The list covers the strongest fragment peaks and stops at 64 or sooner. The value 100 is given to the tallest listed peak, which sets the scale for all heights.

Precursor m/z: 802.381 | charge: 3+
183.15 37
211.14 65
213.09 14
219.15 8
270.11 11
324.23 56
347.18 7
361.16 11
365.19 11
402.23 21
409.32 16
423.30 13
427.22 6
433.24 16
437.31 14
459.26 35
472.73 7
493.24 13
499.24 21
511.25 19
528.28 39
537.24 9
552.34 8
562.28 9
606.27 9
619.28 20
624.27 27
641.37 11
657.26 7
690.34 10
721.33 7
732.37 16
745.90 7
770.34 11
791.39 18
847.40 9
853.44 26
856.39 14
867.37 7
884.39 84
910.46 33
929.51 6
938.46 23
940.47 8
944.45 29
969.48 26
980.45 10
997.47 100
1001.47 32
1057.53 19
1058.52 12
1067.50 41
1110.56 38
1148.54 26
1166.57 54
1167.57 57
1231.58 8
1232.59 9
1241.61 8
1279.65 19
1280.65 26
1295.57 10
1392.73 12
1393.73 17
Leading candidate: NLHGDSPYLIM(+15.99)FGPDIC(+57.02)GPGTK
Match confidence: 0.99
Lower-ranked matches: none found
Calculated mass: 2404.1192 Da
Bonds covered: 15 of 21
Precursor neutral mass: 2404.121 Da
Assigned peaks:
  270.11 int GPD
  361.16 b_7²⁺
  365.19 b_3
  402.23 y_4
  459.26 y_5
  472.73 y_9²⁺
  499.24 b_9²⁺
  537.24 b_5
  606.27 b_6-H2O
  619.28 y_6
  624.27 b_6
  721.33 b_7
  732.37 y_7
  847.40 y_8
  856.39 a_8
  867.37 b_8-NH3
  884.39 b_8
  944.45 y_9
  969.48 a_9
  980.45 b_9-NH3
  997.47 b_9
  1001.47 y_10
  1110.56 b_10
  1148.54 y_11
  1231.58 y_12-CH4SO
  1232.59 y_12-CH4SO iso1
  1295.57 y_12

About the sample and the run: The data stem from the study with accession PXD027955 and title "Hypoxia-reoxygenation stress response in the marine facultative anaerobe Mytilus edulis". The analysed material came from Mytilus edulis. The sample: material: digestive gland mitochondria; extract: phosphoprotein enrichment; treatment: normoxic control. Proteolytic enzyme: trypsin. MS used: Q Exactive.